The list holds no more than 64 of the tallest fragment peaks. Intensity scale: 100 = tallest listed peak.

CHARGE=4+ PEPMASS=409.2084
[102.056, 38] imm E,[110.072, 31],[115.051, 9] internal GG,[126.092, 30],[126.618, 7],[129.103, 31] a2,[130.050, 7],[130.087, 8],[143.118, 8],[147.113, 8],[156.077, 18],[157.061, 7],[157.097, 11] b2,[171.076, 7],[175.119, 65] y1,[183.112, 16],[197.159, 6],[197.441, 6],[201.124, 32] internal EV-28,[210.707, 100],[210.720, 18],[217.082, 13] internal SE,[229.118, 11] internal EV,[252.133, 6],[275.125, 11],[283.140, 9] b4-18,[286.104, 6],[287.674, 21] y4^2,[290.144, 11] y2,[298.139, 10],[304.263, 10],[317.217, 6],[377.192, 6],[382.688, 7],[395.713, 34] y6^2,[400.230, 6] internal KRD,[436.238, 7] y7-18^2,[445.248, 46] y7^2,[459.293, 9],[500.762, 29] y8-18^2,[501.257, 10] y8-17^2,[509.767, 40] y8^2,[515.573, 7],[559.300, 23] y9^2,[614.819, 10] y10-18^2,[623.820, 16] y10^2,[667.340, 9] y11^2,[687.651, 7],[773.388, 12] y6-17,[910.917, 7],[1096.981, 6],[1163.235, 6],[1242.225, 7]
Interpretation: VGGSSEVEVSEKRDR, probability 0.99
Modified residues: none
Theoretical neutral mass: 1632.8067 Da
Matched intensity: 56%
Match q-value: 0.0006
Order not fixed by the main ion series: V1-G2, G3-S4, S10-E11, K12-R13

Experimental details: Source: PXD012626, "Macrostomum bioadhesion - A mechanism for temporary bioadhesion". The sample was prepared from Macrostomum lignano. The sample: strain: DV1. Digest: trypsin. Data were collected with HCD fragmentation on Q Exactive.